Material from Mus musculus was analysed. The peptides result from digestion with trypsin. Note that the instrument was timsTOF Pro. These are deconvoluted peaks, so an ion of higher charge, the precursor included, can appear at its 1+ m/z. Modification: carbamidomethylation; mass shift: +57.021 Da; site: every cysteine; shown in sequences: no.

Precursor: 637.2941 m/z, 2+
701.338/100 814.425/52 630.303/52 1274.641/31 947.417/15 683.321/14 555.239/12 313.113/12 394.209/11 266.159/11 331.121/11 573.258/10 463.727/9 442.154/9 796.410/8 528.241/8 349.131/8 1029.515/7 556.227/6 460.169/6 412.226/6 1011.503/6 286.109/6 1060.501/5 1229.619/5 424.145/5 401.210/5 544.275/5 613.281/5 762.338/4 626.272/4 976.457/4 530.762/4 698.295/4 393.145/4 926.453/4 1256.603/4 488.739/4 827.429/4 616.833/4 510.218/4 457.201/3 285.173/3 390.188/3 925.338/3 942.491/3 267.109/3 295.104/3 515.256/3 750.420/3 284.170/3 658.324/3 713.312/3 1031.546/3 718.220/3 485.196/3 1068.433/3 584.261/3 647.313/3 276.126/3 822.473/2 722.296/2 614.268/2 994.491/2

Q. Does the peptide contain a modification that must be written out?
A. Nope.

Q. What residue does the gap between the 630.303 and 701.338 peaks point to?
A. The gap is 71.035, which matches alanine (A), residue mass 71.037.

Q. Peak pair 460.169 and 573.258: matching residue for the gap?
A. The gap equals 113.089 and corresponds to leucine or isoleucine (L/I), which has a residue mass of 113.084.

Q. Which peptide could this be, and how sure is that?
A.
1. EDSQLASMQHK [0.99]

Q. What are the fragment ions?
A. 284.170 (y_2+); 412.226 (y_3+); 630.303 (y_5+); 701.338 (y_6+); 814.425 (y_7+); 942.491 (y_8+); 1029.515 (y_9+); 515.256 (y_9++); 460.169 (b_4+); 573.258 (b_5+); 266.159 (y_2-H2O+); 613.281 (y_5-NH3+); 683.321 (y_6-H2O+); 796.410 (y_7-H2O+); 1011.503 (y_9-H2O+); 442.154 (b_4-H2O+); 555.239 (b_5-H2O+); 556.227 (b_5-NH3+); 626.272 (b_6-H2O+); 713.312 (b_7-H2O+)

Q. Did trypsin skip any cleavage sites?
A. None were missed.